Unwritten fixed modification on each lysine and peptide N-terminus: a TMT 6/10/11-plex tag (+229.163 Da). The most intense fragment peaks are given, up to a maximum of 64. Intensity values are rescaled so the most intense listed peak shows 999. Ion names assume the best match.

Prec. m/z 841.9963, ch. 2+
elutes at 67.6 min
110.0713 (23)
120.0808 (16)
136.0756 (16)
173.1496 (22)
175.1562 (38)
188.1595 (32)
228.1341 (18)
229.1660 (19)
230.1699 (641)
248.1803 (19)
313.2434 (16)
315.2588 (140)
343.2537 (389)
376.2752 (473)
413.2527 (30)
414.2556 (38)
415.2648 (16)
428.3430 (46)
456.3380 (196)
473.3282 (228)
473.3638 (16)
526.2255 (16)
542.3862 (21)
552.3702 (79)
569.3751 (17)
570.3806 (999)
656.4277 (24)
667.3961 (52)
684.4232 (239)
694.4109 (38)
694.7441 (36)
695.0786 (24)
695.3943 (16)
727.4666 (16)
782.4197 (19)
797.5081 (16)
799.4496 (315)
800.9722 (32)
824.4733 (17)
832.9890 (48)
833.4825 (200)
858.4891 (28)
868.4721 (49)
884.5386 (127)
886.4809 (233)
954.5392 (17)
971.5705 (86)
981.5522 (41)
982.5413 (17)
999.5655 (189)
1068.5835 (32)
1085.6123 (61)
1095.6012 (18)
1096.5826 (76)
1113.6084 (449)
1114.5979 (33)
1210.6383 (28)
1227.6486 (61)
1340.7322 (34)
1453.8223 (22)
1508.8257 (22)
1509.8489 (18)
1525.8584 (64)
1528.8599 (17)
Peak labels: y1 376.2752 | y2 473.3282 | y5 797.5081 | y6 884.5386 | y9 1227.6486 | y10 1340.7322 | b1 343.2537 | b2 456.3380 | b3 570.3806 | b4 684.4232 | b5 799.4496 | b6 886.4809 | b7 999.5655 | b8 1113.6084 | b3-H2O 552.3702 | b4-NH3 667.3961 | b5-NH3 782.4197 | b6-H2O 868.4721 | b7-H2O 981.5522 | b7-NH3 982.5413 | b8-H2O 1095.6012 | b8-NH3 1096.5826 | a1 315.2588 | a2 428.3430 | a3 542.3862 | a4 656.4277 | a6 858.4891 | a7 971.5705 | a8 1085.6123 | parent-H2O++ 832.9890 | parent-NH3++ 833.4825 | IN internal 228.1341 | tag ion 230.1699
Suggested sequence: LINNDSINPPK (99%)
PTMs: only the fixed ones
Elemental formula: C69[13C]8H129N17[15N]2O22
Mass error: +0.7 ppm
Share of listed intensity explained: 88%
Bonds covered: 10 of 10
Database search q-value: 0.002
From protein: Eukaryotic translation initiation factor 3 subunit C (PF3D7_1206200, Q8I5Y3)
Residues: 590-600
Species: Plasmodium falciparum
Observed mass: 1681.978 Da

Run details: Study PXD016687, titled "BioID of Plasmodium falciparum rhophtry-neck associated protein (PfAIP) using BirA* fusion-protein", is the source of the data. The specimen is from Plasmodium falciparum. Sample conditions: material: schizont-infected erythrocytes; genotype: PfAIP-2xFKBP-GFP with mCherry-FRB-BirA* ligase; extract: streptavidin enrichment of biotinylated proteins; method: TMT labelling, nanoLC-MS/MS Q Exactive Plus, positive DDA; mixed samples: rapalog-treated and untreated. The digesting enzyme was trypsin.